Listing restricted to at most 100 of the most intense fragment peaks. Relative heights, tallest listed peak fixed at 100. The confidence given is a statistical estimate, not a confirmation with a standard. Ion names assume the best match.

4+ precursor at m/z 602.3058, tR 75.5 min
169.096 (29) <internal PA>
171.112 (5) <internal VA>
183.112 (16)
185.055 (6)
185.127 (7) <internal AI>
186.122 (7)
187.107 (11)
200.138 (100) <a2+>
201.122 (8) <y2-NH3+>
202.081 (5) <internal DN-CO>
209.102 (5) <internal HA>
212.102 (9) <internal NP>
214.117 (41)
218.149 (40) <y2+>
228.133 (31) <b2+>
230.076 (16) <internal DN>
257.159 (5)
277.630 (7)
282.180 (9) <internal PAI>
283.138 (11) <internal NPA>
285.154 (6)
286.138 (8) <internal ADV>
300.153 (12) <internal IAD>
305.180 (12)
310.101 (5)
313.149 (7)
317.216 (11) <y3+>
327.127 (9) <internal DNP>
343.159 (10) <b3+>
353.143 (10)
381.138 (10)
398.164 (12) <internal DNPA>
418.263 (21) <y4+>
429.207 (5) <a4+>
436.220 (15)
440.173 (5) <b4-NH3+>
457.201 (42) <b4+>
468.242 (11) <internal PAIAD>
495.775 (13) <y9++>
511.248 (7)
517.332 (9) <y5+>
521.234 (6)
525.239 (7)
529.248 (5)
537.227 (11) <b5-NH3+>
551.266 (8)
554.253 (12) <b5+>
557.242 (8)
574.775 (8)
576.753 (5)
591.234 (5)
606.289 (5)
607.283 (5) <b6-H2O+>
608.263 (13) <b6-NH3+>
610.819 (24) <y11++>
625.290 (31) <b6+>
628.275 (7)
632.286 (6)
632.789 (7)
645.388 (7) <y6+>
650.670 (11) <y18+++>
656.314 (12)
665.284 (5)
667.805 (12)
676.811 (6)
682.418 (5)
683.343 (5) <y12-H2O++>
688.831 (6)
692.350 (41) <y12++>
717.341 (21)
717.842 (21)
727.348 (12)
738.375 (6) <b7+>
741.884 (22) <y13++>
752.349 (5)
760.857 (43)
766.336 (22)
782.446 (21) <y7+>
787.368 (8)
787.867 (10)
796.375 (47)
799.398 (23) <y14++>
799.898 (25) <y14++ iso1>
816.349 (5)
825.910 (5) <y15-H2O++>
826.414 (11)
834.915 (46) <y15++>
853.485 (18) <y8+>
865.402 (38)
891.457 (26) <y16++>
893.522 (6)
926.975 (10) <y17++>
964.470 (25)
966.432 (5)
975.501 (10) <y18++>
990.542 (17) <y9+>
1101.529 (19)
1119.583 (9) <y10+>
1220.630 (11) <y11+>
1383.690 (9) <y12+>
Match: NIDNPAIADVYTEHAHQVTVAK 99%
PTMs: none | Chemical formula: C105H164N30O35 | Calculated mass: 2405.1975 Da | Intensity explained: 60% | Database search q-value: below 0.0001 | Protein match: WD repeat domain 1 (WDR1, A0A671UFB5) | Protein's organism: Sparus aurata | Neutral mass: 2405.194 Da

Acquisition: The sample derives from Sparus aurata. Digestion was done with trypsin. Data acquired on Q Exactive.